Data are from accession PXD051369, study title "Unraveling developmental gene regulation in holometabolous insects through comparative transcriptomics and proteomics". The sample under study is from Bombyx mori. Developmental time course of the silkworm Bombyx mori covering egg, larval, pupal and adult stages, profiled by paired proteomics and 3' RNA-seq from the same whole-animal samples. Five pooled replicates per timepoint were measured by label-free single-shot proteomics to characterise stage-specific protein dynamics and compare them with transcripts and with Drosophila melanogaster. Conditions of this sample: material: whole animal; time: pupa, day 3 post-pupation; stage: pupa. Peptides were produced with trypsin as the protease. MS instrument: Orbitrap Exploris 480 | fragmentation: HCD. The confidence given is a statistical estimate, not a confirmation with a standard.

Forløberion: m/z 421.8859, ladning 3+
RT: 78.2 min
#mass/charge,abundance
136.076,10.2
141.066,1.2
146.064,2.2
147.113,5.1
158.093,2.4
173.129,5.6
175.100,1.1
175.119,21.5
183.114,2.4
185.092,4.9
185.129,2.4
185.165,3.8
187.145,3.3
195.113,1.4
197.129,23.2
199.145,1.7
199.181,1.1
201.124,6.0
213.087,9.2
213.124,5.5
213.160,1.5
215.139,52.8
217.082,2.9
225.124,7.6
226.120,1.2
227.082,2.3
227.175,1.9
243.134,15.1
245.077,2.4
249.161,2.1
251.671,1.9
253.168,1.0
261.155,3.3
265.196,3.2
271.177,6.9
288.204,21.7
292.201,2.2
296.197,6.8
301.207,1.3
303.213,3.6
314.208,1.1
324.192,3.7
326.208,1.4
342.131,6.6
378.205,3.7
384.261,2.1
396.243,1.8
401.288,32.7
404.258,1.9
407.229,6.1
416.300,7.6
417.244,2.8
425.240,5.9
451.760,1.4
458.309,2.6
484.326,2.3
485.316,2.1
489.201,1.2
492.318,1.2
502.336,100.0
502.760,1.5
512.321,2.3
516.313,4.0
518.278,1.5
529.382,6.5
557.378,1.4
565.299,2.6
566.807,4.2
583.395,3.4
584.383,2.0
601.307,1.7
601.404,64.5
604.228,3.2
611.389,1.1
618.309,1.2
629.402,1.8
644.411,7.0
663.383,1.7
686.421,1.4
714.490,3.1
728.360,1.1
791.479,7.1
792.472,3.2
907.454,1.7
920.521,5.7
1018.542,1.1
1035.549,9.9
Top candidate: MPDEFDILRK [high]
Chemical formula: C56H90N14O17S | Calculated mass: 1262.6329 Da | Precursor mass error: +2.3 ppm | Matched intensity: 12% | Bonds covered: 9 of 9 | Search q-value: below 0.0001 | Protein's organism: Bombyx mori | Order not fixed by the main ion series: none
Matched peaks: 147.113 = y1, 265.196 = y4 2+, 303.213 = y2, 378.205 = y9 3+, 396.243 = y6 2+, 416.300 = y3, 451.760 = y7-H2O 2+, 518.278 = y8 2+, 529.382 = y4, 566.807 = y9 2+, 644.411 = y5, 791.479 = y6, 920.521 = y7, 1035.549 = y8